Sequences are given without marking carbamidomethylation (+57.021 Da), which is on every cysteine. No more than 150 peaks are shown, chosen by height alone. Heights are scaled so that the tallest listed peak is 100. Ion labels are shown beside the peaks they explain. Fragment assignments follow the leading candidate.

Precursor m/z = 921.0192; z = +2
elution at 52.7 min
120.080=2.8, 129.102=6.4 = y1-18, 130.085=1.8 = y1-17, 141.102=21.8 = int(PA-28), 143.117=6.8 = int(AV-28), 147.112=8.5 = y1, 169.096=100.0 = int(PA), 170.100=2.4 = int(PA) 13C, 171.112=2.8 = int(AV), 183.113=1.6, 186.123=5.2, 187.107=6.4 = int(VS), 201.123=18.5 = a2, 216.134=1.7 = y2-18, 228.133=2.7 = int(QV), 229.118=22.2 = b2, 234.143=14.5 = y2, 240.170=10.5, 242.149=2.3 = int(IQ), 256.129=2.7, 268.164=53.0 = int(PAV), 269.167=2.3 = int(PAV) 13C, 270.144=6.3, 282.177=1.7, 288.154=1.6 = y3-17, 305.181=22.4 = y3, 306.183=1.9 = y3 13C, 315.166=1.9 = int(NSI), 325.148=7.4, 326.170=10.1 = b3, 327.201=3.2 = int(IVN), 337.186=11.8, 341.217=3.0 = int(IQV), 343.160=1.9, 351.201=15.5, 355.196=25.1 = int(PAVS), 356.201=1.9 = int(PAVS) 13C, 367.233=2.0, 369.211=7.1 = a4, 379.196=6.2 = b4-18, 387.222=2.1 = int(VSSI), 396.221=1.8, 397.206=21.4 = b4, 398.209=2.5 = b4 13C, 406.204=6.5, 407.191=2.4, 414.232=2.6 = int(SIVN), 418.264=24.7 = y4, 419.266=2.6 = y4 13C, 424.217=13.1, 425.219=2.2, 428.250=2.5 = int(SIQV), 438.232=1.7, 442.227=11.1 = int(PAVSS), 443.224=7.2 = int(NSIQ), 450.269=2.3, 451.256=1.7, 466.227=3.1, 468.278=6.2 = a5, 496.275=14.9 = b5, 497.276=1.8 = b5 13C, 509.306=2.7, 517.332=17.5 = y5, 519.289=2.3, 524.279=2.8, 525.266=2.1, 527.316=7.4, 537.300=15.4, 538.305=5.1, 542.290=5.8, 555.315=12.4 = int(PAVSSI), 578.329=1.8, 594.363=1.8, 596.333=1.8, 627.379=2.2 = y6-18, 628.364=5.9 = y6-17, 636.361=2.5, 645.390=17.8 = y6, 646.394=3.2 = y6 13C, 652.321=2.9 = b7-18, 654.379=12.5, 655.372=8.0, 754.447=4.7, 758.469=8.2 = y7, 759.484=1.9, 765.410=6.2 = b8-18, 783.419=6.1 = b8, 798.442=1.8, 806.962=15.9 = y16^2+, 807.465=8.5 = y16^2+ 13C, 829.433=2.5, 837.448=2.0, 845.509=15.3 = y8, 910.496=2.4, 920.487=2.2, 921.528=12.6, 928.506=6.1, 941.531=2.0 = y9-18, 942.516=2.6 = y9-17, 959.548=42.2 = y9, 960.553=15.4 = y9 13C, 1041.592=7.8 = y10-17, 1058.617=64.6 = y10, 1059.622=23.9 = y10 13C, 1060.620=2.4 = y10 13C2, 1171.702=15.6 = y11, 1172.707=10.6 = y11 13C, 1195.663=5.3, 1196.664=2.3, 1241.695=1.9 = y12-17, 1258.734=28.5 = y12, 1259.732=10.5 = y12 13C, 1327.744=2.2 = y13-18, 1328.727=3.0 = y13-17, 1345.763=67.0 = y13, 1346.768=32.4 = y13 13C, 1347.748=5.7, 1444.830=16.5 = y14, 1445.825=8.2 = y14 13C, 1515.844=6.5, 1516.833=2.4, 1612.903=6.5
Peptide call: VEPAVSSIVNSIQVLASK, secure, 99%
Molecular formula: C81H141N21O27
Calculated monoisotopic mass: 1840.0306 Da
Precursor error: -3.7 ppm
Bonds covered: 16 of 17
Source protein: Ribosome-binding protein 1 (Rrbp1, Q99PL5)
Measured neutral mass: 1840.024 Da
Order taken from the database: V1-E2

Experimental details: Sample source (organism): Mus musculus. The sample: material: intestinal crypt protein extract; treatment: control RNA probe pull-down; extract: biotin RNA probe pull-down eluate. Digest: trypsin. Recorded with HCD fragmentation (instrument: Q Exactive).